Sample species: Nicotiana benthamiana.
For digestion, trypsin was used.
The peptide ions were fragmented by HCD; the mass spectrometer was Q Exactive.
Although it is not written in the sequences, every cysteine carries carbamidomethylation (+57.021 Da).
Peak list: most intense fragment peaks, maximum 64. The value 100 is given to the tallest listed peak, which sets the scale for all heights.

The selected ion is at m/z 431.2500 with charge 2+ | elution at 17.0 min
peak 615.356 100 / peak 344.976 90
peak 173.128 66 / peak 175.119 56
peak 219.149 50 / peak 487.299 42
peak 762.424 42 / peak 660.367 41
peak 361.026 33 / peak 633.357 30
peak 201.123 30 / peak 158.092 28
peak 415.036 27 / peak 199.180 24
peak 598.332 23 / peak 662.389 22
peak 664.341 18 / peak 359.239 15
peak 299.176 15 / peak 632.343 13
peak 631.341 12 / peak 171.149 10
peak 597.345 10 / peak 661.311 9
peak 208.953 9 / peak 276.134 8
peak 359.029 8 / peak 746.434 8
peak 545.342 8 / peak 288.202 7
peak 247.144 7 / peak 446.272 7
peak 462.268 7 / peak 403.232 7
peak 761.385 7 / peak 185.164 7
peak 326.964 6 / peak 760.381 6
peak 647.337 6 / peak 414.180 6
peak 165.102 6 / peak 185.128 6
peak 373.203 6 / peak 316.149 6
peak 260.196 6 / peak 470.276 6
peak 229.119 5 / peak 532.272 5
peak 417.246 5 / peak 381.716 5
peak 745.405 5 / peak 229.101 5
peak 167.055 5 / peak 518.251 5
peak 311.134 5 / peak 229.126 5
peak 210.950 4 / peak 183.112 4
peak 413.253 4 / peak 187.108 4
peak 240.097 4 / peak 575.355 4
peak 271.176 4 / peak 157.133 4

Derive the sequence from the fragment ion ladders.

The precursor at m/z 431.2500 with charge 2+ has a neutral mass of 860.485 Da.

We read the y series from the C-terminus, starting from water plus a proton (19.018):
y1 175.119: +156.101 = R
y2 288.202: +113.083 = L/I
y3 359.239: +71.037 = A
y4 487.299: +128.060 = Q
y5 615.356: +128.057 = Q
y6 762.424: +147.068 = F
Step from the last y ion to MH+: 99.07 = V

Result: VFQQALR, 860.487 Da (calculated). Telling L from I takes more than these masses.

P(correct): 0.99
Peak identities:
ion	m/z
y1-NH3	158.09
y1	175.12
a2	219.15
b2	247.14
y2-NH3	271.18
y2	288.20
y3	359.24
y6-NH3 2+	373.20
y6 2+	381.72
y4-NH3	470.28
y4	487.30
y5-NH3	598.33
y5	615.36
y6-NH3	745.41
y6	762.42